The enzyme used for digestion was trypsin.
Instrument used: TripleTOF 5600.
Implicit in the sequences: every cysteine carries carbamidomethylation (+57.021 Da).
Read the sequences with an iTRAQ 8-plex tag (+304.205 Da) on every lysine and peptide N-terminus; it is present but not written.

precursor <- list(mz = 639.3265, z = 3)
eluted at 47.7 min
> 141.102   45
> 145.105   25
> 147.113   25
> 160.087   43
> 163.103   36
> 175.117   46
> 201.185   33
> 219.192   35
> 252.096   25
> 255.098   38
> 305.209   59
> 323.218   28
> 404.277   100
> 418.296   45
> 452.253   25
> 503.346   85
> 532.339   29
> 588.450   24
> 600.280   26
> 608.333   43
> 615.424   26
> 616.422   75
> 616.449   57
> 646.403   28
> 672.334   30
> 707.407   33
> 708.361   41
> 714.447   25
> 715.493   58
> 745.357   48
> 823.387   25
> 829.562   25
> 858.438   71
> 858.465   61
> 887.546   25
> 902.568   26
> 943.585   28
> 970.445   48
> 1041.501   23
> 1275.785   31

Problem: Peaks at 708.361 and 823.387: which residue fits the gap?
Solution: The peaks are 115.026 apart, matching aspartate (D) with residue mass 115.027.

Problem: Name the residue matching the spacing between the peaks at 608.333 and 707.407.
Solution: The gap amounts to 99.074; the matching residue is valine (V) at residue mass 99.068.

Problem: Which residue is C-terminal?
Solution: Arginine, written R.

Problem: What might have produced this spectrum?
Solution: M(ox)VGVPAAFDMMLTGR
Estimated probability: 99%

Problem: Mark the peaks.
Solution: [(175.117, "y1"), (452.253, "b1"), (608.333, "b3"), (707.407, "b4"), (708.361, "y6"), (823.387, "y7"), (970.445, "y8"), (1041.501, "y9")]